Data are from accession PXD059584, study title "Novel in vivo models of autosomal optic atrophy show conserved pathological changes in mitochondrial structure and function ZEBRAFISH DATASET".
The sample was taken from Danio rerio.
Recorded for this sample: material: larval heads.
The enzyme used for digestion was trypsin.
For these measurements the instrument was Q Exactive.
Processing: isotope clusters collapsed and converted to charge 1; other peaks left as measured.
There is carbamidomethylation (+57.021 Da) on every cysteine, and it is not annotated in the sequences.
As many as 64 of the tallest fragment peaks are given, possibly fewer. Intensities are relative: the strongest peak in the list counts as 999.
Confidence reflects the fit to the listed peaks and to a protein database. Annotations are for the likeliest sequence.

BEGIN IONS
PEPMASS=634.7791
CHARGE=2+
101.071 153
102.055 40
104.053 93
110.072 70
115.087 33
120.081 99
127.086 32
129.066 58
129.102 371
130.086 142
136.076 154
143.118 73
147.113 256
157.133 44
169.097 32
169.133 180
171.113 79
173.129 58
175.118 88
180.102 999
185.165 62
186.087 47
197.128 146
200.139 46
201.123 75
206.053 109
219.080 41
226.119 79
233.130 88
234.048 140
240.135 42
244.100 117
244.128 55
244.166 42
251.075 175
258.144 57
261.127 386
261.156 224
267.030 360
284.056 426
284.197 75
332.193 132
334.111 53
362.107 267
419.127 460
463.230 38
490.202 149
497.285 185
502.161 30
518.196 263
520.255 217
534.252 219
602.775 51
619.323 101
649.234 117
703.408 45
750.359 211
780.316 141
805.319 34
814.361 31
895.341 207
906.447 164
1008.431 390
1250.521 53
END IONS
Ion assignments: 147.113 is y1 +K; 261.156 is y2 +N; 534.252 is y5 +GTD; 780.316 is y7 +MD; 895.341 is y8 +D; 1008.431 is y9 +L; 261.127 is b2 +LM(ox); 129.102 is y1-H2O; 130.086 is y1-NH3; 244.128 is y2-NH3; 197.128 is b2-CH4SO; 233.130 is a2; 602.775 is parent-CH4SO 2+; 104.053 is Imm-M
Rank 1: LM(ox)LDMDGTDNK (prob. 99%)
PTMs: oxidation on M2; Molecular formula: C50H85N13O21S2; Calculated monoisotopic mass: 1267.5424 Da; Share of listed intensity explained: 29%; Bond coverage: 6 of 10; Protein match: phosphopyruvate hydratase (eno1a, Q6IQP5); Protein positions: 93-103; Organism: Danio rerio; Observed mass: 1267.544 Da